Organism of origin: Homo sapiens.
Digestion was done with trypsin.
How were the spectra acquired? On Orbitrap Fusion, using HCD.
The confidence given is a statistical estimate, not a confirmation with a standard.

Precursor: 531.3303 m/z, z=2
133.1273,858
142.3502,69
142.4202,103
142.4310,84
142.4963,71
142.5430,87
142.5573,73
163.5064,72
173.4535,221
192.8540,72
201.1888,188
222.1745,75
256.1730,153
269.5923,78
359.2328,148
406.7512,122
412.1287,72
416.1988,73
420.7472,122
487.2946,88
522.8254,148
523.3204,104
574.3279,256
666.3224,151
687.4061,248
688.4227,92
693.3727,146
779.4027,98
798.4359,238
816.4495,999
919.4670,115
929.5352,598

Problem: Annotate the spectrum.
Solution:
ion	m/z
y2 +AK[Label:2H(4)]	222.17
y3 +H	359.23
y4 +Q	487.29
y5 +S	574.33
y6 +I	687.41
y7 +E	816.45
y8 +I	929.54
b7++	420.75
y1-H2O	133.13
y7-H2O	798.44

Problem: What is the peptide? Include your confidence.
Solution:
1) K[Label:2H(4)]IEISQHAK[Label:2H(4)] (very strong)

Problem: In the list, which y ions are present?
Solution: y2, y3, y4, y5, y6, y7 and y8.

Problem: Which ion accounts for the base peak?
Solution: Assignment for m/z 816.4495: y7, i.e. the last 7 residues (EISQHAK), charge 1+.

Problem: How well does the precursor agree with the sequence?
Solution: The computed m/z is 531.3313; the error is therefore -1.9 ppm.

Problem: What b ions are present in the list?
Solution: b7.